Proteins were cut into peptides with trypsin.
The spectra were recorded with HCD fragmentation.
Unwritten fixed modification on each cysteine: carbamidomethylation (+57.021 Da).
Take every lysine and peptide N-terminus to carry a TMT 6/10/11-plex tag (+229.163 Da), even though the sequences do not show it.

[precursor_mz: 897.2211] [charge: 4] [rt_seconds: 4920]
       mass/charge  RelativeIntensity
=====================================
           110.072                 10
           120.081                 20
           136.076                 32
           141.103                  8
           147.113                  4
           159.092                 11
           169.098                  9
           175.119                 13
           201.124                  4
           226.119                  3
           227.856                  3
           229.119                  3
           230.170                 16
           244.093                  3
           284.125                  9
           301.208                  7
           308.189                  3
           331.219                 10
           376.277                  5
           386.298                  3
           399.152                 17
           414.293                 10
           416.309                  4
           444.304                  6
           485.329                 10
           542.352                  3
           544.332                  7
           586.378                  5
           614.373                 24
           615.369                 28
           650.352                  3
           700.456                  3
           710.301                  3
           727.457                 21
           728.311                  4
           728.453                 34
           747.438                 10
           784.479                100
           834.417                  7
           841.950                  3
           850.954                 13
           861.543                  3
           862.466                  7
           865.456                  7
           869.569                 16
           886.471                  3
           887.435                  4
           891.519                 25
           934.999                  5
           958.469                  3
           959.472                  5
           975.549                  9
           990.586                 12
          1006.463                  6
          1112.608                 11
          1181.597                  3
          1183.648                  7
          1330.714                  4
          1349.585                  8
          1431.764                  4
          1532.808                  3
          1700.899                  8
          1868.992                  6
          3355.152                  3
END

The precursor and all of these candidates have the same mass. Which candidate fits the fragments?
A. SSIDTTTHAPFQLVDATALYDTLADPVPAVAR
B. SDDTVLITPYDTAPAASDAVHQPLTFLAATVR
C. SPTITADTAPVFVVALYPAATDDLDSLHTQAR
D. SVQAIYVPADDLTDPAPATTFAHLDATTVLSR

D; SVQAIYVPADDLTDPAPATTFAHLDATTVLSR. A count of matched b and y ions gives 2 for A, 1 for B, 2 for C and 19 for D.

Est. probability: 99%
Ion assignments: 175.119 (y1+); 747.438 (y7+); 862.466 (y8+); 975.549 (y9+); 1112.608 (y10+); 1183.648 (y11+); 1330.714 (y12+); 1431.764 (y13+); 1532.808 (y14+); 1700.899 (y16+); 850.954 (y16++); 886.471 (y17++); 1868.992 (y18+); 934.999 (y18++); 544.332 (b3+); 615.369 (b4+); 728.453 (b5+); 891.519 (b6+); 990.586 (b7+); 841.950 (y16-H2O++); 700.456 (a5+); 141.103 (PA-CO internal); 169.098 (PA internal); 201.124 (TV internal); 229.119 (DL internal); 284.125 (PAD internal); 399.152 (PADD internal); 110.072 (imm H); 120.081 (imm F); 136.076 (imm Y); 230.170 (whole tag)